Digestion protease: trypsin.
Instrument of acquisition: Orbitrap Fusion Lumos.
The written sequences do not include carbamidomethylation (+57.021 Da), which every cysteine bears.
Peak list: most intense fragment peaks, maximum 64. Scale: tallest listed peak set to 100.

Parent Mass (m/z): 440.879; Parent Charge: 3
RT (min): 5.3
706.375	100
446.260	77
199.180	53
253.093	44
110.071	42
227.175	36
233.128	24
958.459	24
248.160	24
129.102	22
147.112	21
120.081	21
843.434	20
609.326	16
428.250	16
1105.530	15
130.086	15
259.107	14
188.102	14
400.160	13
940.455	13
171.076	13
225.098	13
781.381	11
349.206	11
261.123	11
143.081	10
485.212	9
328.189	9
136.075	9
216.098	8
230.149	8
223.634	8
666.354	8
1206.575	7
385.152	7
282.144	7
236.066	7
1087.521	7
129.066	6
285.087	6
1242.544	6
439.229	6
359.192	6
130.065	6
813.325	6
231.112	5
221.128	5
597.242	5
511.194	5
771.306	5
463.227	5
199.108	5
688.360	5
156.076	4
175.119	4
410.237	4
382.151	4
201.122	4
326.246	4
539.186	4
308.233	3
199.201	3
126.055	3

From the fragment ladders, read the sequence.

The neutral mass is 1319.615 Da for the 3+ precursor at m/z 440.879.

For the y series, read from the C-terminus and start from water plus a proton (19.018):
y1 147.112: +128.094 = K
y2 248.160: +101.048 = T
y3 349.206: +101.046 = T
y4 446.260: +97.054 = P
y5 609.326: +163.066 = Y
y6 706.375: +97.049 = P
y7 843.434: +137.059 = H
y8 958.459: +115.025 = D
y9 1105.530: +147.071 = F
y10 1206.575: +101.045 = T
Gap from the last y ion to MH+: 114.05 = N

It matches NTFDHPYPTTK, which is 1319.615 Da by calculation.

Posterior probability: 0.99
Assignments:
706.38	y(6)
446.26	y(4)
253.09	int. DH
110.07	Imm-H
233.13	int. PY-28
958.46	y(8)
248.16	y(2)
129.10	y(1)-18
147.11	y(1)
120.08	Imm-F
843.43	y(7)
609.33	y(5)
428.25	y(4)-18
1105.53	y(9)
130.09	y(1)-17
188.10	a(2)
400.16	int. FDH
940.46	y(8)-18
225.10	int. DH-28
349.21	y(3)
261.12	int. PY
136.08	Imm-Y
216.10	b(2)
230.15	y(2)-18
223.63	y(4)^2
1206.58	y(10)
1087.52	y(9)-18
597.24	b(5)-18
199.11	int. PT
688.36	y(6)-18